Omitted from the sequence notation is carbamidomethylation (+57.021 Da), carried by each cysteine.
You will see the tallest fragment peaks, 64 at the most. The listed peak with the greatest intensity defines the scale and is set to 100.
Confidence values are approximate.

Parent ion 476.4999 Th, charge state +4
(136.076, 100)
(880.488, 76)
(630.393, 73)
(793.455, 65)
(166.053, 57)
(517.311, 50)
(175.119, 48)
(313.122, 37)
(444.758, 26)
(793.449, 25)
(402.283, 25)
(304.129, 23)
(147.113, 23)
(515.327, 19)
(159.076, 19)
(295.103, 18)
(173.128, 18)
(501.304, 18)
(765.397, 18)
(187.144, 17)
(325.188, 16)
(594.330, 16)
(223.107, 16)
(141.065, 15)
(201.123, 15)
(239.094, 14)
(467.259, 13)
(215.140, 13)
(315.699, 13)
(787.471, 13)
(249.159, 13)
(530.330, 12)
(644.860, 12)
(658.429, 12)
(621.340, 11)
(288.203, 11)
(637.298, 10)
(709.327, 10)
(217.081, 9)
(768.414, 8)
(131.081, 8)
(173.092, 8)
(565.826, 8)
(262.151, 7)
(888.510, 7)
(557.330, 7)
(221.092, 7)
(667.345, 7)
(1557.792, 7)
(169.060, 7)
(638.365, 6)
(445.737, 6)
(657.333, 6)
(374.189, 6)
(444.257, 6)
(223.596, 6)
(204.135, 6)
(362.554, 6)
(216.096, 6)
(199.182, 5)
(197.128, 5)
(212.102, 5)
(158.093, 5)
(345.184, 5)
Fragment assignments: 175.119 = y1 +R; 288.203 = y2 +I; 530.330 = y4 +EI; 658.429 = y5 +K; 787.471 = y6 +E; 888.510 = y7 +T; 444.758 = y7 2+; 501.304 = y8 2+ +L; 565.826 = y9 2+ +E; 594.330 = y10 2+ +G; 644.860 = y11 2+ +T; 158.093 = y1-NH3
Leading candidate: NGKAEDTGELTEKEIIR
Conf.: almost certain
Modifications: none
Formula: C79H135N23O31
Calculated mass: 1901.9694 Da
Mass error: +0.6 ppm
Matched intensity: 16%
Order not fixed by the main ion series: N1-D6, E14-I15

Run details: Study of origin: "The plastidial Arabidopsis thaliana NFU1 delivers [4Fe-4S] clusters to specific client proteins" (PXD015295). Organism: Arabidopsis thaliana. Experimental condition: material: seedlings; time: 14 days; extract: anti-GFP co-immunoprecipitate. Digestion: trypsin. Spectrometer: Q Exactive. Where isotope peaks gave a fragment's charge, it was converted to its singly charged m/z.